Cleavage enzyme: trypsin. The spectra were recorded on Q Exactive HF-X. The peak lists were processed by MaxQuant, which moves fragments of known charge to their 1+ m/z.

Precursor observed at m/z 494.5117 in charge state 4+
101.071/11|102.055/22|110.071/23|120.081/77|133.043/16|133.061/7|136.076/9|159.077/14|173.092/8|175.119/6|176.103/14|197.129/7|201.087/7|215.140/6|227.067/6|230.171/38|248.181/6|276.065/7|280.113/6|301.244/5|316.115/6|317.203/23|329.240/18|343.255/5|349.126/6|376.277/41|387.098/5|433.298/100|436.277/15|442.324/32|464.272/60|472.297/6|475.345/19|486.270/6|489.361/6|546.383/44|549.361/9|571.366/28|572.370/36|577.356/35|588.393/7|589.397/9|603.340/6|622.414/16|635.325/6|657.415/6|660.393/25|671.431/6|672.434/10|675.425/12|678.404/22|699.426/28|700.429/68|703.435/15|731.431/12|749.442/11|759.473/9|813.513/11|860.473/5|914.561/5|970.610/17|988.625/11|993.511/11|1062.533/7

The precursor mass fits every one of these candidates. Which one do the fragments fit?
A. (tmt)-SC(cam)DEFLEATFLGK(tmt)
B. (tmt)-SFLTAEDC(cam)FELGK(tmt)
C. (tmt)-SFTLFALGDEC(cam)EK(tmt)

Choice B ((tmt)-SFLTAEDC(cam)FELGK(tmt)). b and y ions matched: 4 for A, 10 for B and 4 for C.

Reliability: 0.99
Peaks accounted for:
102.055 imm. E
120.081 imm. F
133.043 imm. C(cam)
173.092 int(TA)
197.129 int(LT-H2O)
201.087 int(AE)
215.140 int(LT)
230.171 whole tag
276.065 int(DC(cam))
316.115 int(AED)
317.203 b(1)
376.277 y(1)
433.298 y(2)
436.277 a(2)
464.272 b(2)
546.383 y(3)
549.361 a(3)
577.356 b(3)
657.415 y(4)-H2O
660.393 b(4)-H2O
675.425 y(4)
678.404 b(4)
731.431 b(5)-H2O
749.442 b(5)
860.473 b(6)-H2O
993.511 b(7)